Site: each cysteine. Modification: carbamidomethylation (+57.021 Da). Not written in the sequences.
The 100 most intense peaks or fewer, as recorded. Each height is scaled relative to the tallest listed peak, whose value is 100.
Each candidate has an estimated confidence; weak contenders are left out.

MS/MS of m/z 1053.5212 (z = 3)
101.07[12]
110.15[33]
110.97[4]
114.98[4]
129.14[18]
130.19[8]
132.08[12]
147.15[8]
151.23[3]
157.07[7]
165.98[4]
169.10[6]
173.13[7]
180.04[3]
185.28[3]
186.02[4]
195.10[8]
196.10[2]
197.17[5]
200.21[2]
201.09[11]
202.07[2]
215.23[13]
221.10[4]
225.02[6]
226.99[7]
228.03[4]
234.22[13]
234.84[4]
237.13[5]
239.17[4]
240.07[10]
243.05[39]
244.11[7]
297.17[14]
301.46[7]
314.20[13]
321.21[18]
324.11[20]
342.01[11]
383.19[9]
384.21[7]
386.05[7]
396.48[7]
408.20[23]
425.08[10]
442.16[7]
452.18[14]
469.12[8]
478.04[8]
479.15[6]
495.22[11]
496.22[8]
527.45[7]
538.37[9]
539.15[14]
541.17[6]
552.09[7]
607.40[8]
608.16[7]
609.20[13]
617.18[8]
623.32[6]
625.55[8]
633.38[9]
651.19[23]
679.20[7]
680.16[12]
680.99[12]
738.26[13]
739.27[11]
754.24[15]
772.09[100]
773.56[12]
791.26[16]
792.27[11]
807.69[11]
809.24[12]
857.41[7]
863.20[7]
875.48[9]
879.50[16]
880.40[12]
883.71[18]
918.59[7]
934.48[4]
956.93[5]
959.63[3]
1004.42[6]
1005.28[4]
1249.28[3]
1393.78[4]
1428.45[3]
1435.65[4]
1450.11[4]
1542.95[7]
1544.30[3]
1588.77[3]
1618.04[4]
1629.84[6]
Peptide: GGQVSLTVHGTQQVHSPPEQSPVQANSSSSK
ID confidence: very high, 99%
Also possible: none found
Share of listed intensity explained: 45% | Backbone bonds with an ion: 17 of 30 | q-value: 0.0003 | Residues the ladder does not order: S5-H9, T11-V14, P18-S21, P22-Q24
Peak assignments: 147.15 (y1); 234.22 (y2); 321.21 (y3); 408.20 (y4); 495.22 (y5); 609.20 (y6); 680.16 (y7); 1004.42 (y10); 772.09 (y15++); 1629.84 (y16); 883.71 (y17++); 114.98 (b2); 243.05 (b3); 342.01 (b4); 879.50 (b9); 469.12 (b10++); 809.24 (b16++); 857.41 (b17++); 129.14 (y1-H2O); 791.26 (y8-NH3); 225.02 (b3-H2O); 324.11 (b4-H2O); 314.20 (a4); 215.23 (a3 or b5++); 110.15 (Imm-H); 1005.28 (y10 M+1)

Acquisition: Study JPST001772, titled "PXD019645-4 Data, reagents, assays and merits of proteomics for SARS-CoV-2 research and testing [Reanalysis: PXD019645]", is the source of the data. Proteolysis: trypsin. Acquisition was done on Orbitrap Fusion Lumos. Expect fragment mass errors of up to 0.5 m/z.